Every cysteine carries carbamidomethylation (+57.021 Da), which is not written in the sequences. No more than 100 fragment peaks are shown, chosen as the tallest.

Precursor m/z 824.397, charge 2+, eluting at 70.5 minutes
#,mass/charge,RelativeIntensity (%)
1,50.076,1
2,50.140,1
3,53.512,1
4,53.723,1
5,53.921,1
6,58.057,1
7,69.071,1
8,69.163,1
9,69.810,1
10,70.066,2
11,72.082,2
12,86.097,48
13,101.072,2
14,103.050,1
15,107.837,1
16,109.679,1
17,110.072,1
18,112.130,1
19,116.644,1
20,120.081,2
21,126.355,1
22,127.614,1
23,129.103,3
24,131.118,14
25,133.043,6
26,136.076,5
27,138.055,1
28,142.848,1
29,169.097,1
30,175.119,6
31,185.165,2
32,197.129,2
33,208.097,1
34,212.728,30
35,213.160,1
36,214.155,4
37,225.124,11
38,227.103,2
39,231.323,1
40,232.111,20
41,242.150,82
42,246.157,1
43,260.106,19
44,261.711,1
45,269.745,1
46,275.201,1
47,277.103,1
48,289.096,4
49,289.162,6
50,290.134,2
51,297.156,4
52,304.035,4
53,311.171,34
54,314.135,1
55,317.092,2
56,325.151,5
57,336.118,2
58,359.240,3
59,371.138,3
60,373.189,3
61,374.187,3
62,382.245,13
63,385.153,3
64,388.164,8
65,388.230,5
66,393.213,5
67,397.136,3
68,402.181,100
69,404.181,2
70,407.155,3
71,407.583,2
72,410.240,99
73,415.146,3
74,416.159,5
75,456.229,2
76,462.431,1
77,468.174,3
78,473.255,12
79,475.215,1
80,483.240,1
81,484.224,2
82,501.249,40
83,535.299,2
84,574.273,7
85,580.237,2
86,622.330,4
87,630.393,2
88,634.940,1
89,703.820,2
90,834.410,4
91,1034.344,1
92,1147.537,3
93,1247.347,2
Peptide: IQCVPESPDSFVNR, probability 0.99
Formula: C70H110N20O24S; Matched intensity: 58%; Bonds covered: 9 of 13; Order taken from the database: I1-Q2, P5-S7, P8-D9
Assignments: y1 +R 175.119, y2 +N 289.162, y3 +V 388.230, y4 +F 535.299, y5 +S 622.330, y7 +PD 834.410, y10 +PES 1147.537, y10(2+) 574.273, y12(2+) +CV 703.820, b2 +IQ 242.150, b3 +C 402.181, b4 +V 501.249, b2-NH3 225.124, b3-NH3 385.153, b4-H2O 483.240, b4-NH3 484.224, a2 214.155, a3 374.187, a4 473.255, internal VP 197.129, internal PE 227.103, internal CV-CO 232.111, internal CV 260.106, internal QC 289.096, internal PES 314.135, internal QCV 388.164, imm(P) 70.066, imm(V) 72.082, imm(L/I) 86.097, imm(Q) 101.072, imm(F) 120.081, imm(C(cam)) 133.043

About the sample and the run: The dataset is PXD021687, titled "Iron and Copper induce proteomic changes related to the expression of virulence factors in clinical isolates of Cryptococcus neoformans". Species: Cryptococcus neoformans VNI. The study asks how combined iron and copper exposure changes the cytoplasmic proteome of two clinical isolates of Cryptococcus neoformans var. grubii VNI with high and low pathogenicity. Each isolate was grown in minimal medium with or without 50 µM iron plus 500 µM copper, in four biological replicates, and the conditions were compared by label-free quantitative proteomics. Conditions of this sample: strain: clinical isolate 2807 (VNI); material: cytoplasmic protein extract of yeast cells; medium: minimal medium. Digestion of the proteins employed trypsin. Measured on Q Exactive HF.